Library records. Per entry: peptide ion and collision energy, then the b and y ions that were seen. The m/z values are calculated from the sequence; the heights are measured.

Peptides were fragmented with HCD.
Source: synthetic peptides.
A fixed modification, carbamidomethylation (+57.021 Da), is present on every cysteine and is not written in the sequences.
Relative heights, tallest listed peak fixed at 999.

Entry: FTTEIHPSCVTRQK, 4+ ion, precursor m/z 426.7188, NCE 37
147.113 [90] "y1"
249.123 [60] "b2"
371.526 [30] "y9 3+"
396.213 [20] "y6 2+"
431.272 [30] "y3"
439.729 [40] "y7 2+"
488.256 [270] "y8 2+"
532.320 [230] "y4"
556.785 [100] "y9 2+"
631.389 [130] "y5"
677.848 [30] "y11 2+"
728.372 [20] "y12 2+"
729.357 [10] "b6"
791.419 [160] "y6"
878.451 [280] "y7"
975.504 [999] "y8"
1112.563 [60] "y9"

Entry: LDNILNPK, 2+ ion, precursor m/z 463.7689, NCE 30
147.113 [110] "y1"
229.118 [569] "b2"
244.166 [969] "y2"
343.161 [569] "b3"
358.208 [509] "y3"
456.245 [150] "b4"
471.293 [769] "y4"
584.377 [300] "y5"
698.420 [939] "y6"
813.446 [999] "y7"

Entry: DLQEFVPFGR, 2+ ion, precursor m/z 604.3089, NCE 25
175.119 [10] "y1"
229.118 [170] "b2"
232.140 [20] "y2"
357.177 [160] "b3"
379.209 [20] "y3"
476.262 [999] "y4"
486.219 [170] "b4"
490.253 [130] "y8 2+"
575.330 [300] "y5"
633.288 [130] "b5"
722.398 [410] "y6"
732.356 [90] "b6"
851.441 [440] "y7"
979.500 [120] "y8"

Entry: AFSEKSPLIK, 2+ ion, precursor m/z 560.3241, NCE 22
147.113 [390] "y1"
219.113 [270] "b2"
260.197 [140] "y2"
306.145 [90] "b3"
343.234 [10] "y6 2+"
374.187 [10] "b7 2+"
407.755 [20] "y7 2+"
430.729 [20] "b8 2+"
435.187 [70] "b4"
451.271 [999] "y8 2+"
470.334 [90] "y4"
487.271 [30] "b9 2+"
524.805 [250] "y9 2+"
557.366 [280] "y5"
563.282 [80] "b5"
650.314 [60] "b6"
685.461 [180] "y6"
814.503 [110] "y7"
860.451 [180] "b8"
901.535 [410] "y8"
973.535 [260] "b9"

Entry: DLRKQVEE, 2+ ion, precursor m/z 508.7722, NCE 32
148.060 [421] "y1"
229.118 [453] "b2"
277.103 [140] "y2"
321.190 [578] "b5 2+"
370.724 [406] "b6 2+"
376.171 [62] "y3"
385.219 [219] "b3"
394.717 [62] "y6 2+"
435.246 [609] "b7 2+"
451.259 [890] "y7 2+"
513.314 [437] "b4"
641.373 [999] "b5"
740.441 [687] "b6"
788.426 [125] "y6"
869.484 [312] "b7"

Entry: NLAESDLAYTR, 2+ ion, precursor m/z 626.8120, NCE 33
175.119 [120] "y1"
228.134 [490] "b2"
276.167 [60] "y2"
299.171 [210] "b3"
428.214 [20] "b4"
439.230 [100] "y3"
510.267 [170] "y4"
623.351 [390] "y5"
738.378 [130] "y6"
825.410 [450] "y7"
954.453 [529] "y8"
1025.490 [999] "y9"

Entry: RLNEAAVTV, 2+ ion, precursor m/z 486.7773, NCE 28
118.086 [130] "y1"
219.134 [679] "y2"
292.661 [60] "b5 2+"
318.202 [20] "y3"
328.180 [80] "b6 2+"
377.714 [20] "b7 2+"
428.238 [200] "b8 2+"
513.278 [50] "b4"
584.315 [130] "b5"
655.352 [679] "b6"
754.421 [999] "b7"
855.468 [190] "b8"

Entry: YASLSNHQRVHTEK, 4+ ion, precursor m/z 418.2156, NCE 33
147.113 [190] "y1"
235.108 [130] "b2"
276.155 [70] "y2"
322.140 [10] "b3"
345.521 [20] "y8 3+"
377.203 [190] "y3"
383.535 [20] "y9 3+"
385.219 [20] "y6 2+"
412.546 [80] "y10 3+"
449.249 [80] "y7 2+"
450.241 [130] "y11 3+"
479.252 [110] "y12 3+"
502.931 [30] "y13 3+"
514.262 [80] "y4"
517.778 [220] "y8 2+"
522.256 [30] "b5"
574.800 [160] "y9 2+"
578.797 [10] "b10 2+"
613.330 [40] "y5"
618.316 [999] "y10 2+"
674.858 [280] "y11 2+"
718.374 [210] "y12 2+"
769.432 [50] "y6"
897.490 [70] "y7"
1034.549 [30] "y8"

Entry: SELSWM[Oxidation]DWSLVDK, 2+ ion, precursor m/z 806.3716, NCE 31
147.113 [190] "y1"
217.082 [999] "b2"
262.140 [480] "y2"
330.166 [260] "b3"
361.208 [250] "y3"
417.198 [130] "b4"
474.292 [150] "y4"
505.237 [30] "y8 2+"
561.324 [220] "y5"
598.276 [190] "y9 2+"
641.792 [60] "y10 2+"
698.334 [100] "y11 2+"
747.404 [200] "y6"
862.430 [320] "y7"
1009.466 [420] "y8"
1195.545 [340] "y9"
1282.577 [500] "y10"
1395.661 [70] "y11"

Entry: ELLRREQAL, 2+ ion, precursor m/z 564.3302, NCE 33
132.102 [320] "y1"
203.139 [290] "y2"
243.134 [250] "b2"
331.198 [30] "y3"
334.714 [120] "b5 2+"
356.218 [10] "b3"
386.725 [60] "y6 2+"
399.235 [450] "b6 2+"
443.267 [250] "y7 2+"
463.264 [290] "b7 2+"
498.783 [519] "b8 2+"
499.809 [999] "y8 2+"
512.319 [70] "b4"
616.341 [180] "y5"
668.420 [50] "b5"
772.442 [10] "y6"
797.463 [40] "b6"